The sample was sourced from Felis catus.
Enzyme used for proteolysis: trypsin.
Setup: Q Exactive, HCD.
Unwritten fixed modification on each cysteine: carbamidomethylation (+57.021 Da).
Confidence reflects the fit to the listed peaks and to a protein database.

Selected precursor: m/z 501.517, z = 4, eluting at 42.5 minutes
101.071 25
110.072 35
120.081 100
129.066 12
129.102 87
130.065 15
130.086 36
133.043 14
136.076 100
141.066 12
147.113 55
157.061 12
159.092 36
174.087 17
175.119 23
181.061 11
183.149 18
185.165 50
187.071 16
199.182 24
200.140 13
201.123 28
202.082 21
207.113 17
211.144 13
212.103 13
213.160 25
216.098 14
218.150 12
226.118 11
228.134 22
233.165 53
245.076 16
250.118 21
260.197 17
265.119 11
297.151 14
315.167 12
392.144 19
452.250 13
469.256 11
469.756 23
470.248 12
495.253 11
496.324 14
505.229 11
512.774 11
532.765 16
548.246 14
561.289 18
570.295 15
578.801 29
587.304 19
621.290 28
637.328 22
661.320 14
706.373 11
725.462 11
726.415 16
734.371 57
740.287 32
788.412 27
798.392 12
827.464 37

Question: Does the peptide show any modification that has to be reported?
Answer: The answer is no.

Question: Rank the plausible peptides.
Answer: TKDEFLINSQTTEHVIK
Conf.: high

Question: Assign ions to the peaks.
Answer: immonium Q = 101.071, immonium H = 110.072, immonium F = 120.081, y1-H2O = 129.102, y1-NH3 = 130.086, y1 = 147.113, y2 = 260.197, internal INS = 315.167, internal DEF = 392.144, y8-H2O++ = 469.256, y8-NH3++ = 469.756, y4 = 496.324, internal DEFL = 505.229, y9-H2O++ = 512.774, y10++ = 578.801, b5 = 621.290, a6 = 706.373, y6 = 726.415, b6 = 734.371, y7 = 827.464

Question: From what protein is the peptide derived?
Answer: isoleucine--tRNA ligase (IARS2, A0ABI7W322), residues 566 to 582.

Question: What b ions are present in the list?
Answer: b5 and b6.

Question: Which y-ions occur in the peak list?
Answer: y1, y2, y4, y6, y7 and y10.